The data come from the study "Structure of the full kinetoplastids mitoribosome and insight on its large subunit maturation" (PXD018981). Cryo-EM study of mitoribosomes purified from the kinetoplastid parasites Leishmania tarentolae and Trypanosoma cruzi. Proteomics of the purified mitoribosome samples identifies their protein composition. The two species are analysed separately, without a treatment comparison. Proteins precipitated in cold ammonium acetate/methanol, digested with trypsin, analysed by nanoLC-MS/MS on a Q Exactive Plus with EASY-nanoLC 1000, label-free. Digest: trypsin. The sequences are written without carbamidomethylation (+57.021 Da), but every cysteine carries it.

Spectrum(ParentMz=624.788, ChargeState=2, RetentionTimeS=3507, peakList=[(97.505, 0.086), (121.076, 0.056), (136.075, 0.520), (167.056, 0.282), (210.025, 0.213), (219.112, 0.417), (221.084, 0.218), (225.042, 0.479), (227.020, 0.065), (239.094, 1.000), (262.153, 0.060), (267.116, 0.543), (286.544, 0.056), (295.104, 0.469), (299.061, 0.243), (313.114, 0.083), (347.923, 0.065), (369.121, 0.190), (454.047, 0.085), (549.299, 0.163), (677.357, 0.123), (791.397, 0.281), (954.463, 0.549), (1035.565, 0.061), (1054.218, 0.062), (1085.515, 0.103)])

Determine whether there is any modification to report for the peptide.
No, nothing to report.

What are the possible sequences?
{"YMYNQSTVSR": "99%"}

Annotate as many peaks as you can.
  136.075 Y immonium
  262.153 y2
  267.116 a2
  549.299 y5
  677.357 y6
  791.397 y7
  954.463 y8
  1085.515 y9

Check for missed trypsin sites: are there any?
There are none.

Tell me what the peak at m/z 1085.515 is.
The signal at m/z 1085.515 is annotated y9: the last 9 residues (MYNQSTVSR), charge 1+.

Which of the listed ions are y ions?
y2, y5, y6, y7, y8 and y9.